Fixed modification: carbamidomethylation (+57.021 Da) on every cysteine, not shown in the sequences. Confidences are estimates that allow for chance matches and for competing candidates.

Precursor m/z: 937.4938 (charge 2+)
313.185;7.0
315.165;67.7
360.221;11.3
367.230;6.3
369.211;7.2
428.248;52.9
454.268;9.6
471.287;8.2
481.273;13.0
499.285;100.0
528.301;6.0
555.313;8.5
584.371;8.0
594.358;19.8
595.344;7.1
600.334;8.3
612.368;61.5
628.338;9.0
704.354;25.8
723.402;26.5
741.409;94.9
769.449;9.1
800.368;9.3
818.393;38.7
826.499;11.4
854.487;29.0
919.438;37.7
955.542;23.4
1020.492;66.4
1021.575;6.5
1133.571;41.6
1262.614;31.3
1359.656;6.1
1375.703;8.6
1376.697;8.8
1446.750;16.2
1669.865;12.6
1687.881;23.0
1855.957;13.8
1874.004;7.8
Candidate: SVQLAIEITTNSQEAAAK (prob. 99%)
Mods: none; Chemical formula: C79H136N22O30; Theoretical neutral mass: 1872.9793 Da; Explained intensity: 89%; Bonds covered: 11 of 17; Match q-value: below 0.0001; Protein match: Major vault protein (MVP, A0A3Q1MFD0); Location: 632-649; Species: Bos taurus; Precursor neutral mass: 1872.973 Da
Fragment ions:
313.185;7.0 int QLA
315.165;67.7 b_3+
360.221;11.3 y_4+
367.230;6.3 unknown
369.211;7.2 unknown
428.248;52.9 b_4+
454.268;9.6 unknown
471.287;8.2 a_5+
481.273;13.0 b_5-H2O+
499.285;100.0 b_5+
528.301;6.0 unknown
555.313;8.5 unknown
584.371;8.0 a_6+
594.358;19.8 b_6-H2O+
595.344;7.1 b_6-NH3+
600.334;8.3 unknown
612.368;61.5 b_6+
628.338;9.0 unknown
704.354;25.8 y_7+
723.402;26.5 b_7-H2O+
741.409;94.9 b_7+
769.449;9.1 unknown
800.368;9.3 unknown
818.393;38.7 y_8+
826.499;11.4 a_8+
854.487;29.0 b_8+
919.438;37.7 y_9+
955.542;23.4 b_9+
1020.492;66.4 y_10+
1021.575;6.5 unknown
1133.571;41.6 y_11+
1262.614;31.3 y_12+
1359.656;6.1 unknown
1375.703;8.6 y_13+
1376.697;8.8 y_13+ 13C
1446.750;16.2 y_14+
1669.865;12.6 y_16-H2O+
1687.881;23.0 y_16+
1855.957;13.8 unknown
1874.004;7.8 unknown

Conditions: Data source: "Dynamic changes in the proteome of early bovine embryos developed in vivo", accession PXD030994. Material from Bos taurus was analysed. Digestion was done with trypsin. Measured on timsTOF Pro.